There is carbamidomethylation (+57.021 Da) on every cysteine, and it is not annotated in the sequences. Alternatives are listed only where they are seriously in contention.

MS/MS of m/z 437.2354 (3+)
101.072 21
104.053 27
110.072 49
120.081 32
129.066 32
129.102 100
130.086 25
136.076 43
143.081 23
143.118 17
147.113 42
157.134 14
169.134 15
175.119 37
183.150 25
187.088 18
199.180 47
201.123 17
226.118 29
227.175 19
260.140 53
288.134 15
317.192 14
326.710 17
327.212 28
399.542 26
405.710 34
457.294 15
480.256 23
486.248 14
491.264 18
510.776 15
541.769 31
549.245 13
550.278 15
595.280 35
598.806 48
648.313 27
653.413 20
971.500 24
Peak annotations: 598.806 [y10++], 136.076 [Imm-Y], 175.119 [y1], 595.280 [y5], 120.081 [Imm-F], 541.769 [y9-NH3++], 399.542 [y10+++], 183.150 [a2], 971.500 [y8], 480.256 [y4], 101.072 [Imm-Q], 550.278 [y9++], 317.192 [y3], 486.248 [y8++]
Candidates, best first: {"LPQTFKDYAAR": "99%"}
Formula: C60H92N16O17 | Calculated mass: 1308.6826 Da | Share of listed intensity explained: 35% | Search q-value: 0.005 | Observed mass: 1308.684 Da | Order not fixed by the main ion series: T4-K6

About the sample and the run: The digest was prepared with trypsin.